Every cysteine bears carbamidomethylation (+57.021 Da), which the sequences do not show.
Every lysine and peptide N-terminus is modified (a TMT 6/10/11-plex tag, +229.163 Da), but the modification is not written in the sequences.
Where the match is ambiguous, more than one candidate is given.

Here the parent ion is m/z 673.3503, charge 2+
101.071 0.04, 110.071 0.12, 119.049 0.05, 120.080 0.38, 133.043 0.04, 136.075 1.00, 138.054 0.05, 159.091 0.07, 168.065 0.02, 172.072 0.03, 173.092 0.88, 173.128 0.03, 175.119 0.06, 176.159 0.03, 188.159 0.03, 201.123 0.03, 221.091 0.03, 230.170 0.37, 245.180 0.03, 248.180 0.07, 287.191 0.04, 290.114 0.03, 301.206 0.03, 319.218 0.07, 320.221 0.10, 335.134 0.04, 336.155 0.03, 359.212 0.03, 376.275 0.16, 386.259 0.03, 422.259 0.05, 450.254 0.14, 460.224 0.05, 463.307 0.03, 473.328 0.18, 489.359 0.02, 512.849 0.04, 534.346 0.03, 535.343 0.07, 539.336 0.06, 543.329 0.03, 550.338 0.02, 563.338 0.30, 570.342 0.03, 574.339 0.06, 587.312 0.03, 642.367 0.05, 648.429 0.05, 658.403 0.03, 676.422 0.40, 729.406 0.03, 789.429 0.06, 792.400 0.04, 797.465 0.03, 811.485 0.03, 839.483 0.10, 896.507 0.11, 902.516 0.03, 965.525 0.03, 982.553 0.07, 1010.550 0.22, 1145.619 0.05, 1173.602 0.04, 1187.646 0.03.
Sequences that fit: {"GYLLYGNYPG": "99%"}
Mods: only the fixed ones
Molecular formula: C62[13C]4H93N12[15N]O17
Calculated monoisotopic mass: 1344.6917 Da
Matched intensity: 63%
Cleavages seen: 8 of 9
Observed mass: 1344.686 Da
Fragment annotation:
101.071 0.04 ?, 110.071 0.12 ?, 119.049 0.05 ?, 120.080 0.38 ?, 133.043 0.04 ?, 136.075 1.00 imm. Y, 138.054 0.05 ?, 159.091 0.07 ?, 168.065 0.02 ?, 172.072 0.03 internal GN, 173.092 0.88 y2, 173.128 0.03 ?, 175.119 0.06 ?, 176.159 0.03 ?, 188.159 0.03 ?, 201.123 0.03 ?, 221.091 0.03 internal YG, 230.170 0.37 tag ion, 245.180 0.03 ?, 248.180 0.07 ?, 287.191 0.04 b1, 290.114 0.03 ?, 301.206 0.03 ?, 319.218 0.07 ?, 320.221 0.10 ?, 335.134 0.04 internal YGN, 336.155 0.03 y3, 359.212 0.03 ?, 376.275 0.16 ?, 386.259 0.03 ?, 422.259 0.05 a2, 450.254 0.14 b2, 460.224 0.05 ?, 463.307 0.03 ?, 473.328 0.18 ?, 489.359 0.02 ?, 512.849 0.04 ?, 534.346 0.03 ?, 535.343 0.07 a3, 539.336 0.06 ?, 543.329 0.03 ?, 550.338 0.02 ?, 563.338 0.30 b3, 570.342 0.03 ?, 574.339 0.06 ?, 587.312 0.03 ?, 642.367 0.05 ?, 648.429 0.05 a4, 658.403 0.03 ?, 676.422 0.40 b4, 729.406 0.03 ?, 789.429 0.06 ?, 792.400 0.04 ?, 797.465 0.03 ?, 811.485 0.03 a5, 839.483 0.10 b5, 896.507 0.11 b6, 902.516 0.03 ?, 965.525 0.03 ?, 982.553 0.07 a7, 1010.550 0.22 b7, 1145.619 0.05 a8, 1173.602 0.04 b8, 1187.646 0.03 ?.

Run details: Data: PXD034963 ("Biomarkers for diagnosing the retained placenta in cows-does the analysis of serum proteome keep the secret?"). Material from Bos taurus was analysed. Sample conditions: material: serum; time: 12-24 h after calving; mixed groups: retained placenta and physiologic puerperium samples plus pooled internal standard. Cleaved with trypsin. The instrument was Q Exactive.